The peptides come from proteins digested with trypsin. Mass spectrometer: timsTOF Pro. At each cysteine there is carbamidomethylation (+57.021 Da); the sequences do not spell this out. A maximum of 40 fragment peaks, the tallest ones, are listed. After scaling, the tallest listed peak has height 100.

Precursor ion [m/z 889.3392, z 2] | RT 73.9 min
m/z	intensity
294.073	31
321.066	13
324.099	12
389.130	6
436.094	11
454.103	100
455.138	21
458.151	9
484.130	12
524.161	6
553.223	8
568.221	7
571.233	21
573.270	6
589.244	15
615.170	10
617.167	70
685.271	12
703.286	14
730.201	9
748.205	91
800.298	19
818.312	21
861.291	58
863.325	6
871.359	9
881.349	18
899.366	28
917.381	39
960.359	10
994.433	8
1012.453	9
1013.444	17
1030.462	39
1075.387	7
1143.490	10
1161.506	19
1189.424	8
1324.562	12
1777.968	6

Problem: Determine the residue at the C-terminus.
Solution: Aspartate, i.e. D.

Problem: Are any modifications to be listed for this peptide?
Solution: No, nothing to report.

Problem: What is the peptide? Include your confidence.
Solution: GDDTSLNDVIMYCCD
P(correct): 99%

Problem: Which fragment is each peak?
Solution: 454.103 [y3+] | 748.205 [y5+] | 617.167 [y4+] | 861.291 [y6+] | 1030.462 [b10+] | 917.381 [b9+] | 294.073 [y2+] | 899.366 [b9-H2O+] | 455.138 [internal MYC] | 818.312 [b8+] | 571.233 [b6-H2O+] | 800.298 [b8-H2O+] | 1161.506 [b11+] | 1013.444 [b10-NH3+] | 589.244 [b6+] | 703.286 [b7+] | 321.066 [internal CC] | 484.130 [internal YCC] | 685.271 [b7-H2O+] | 1324.562 [b12+] | 324.099 [internal YC] | 436.094 [y3-H2O+] | 615.170 [internal MYCC] | 1143.490 [b11-H2O+] | 960.359 [y7+] | 1012.453 [b10-H2O+] | 458.151 [b5-H2O+] | 730.201 [y5-H2O+] | 1189.424 [y9+] | 568.221 [internal IMYC] | 1075.387 [y8+] | 389.130 [b4+]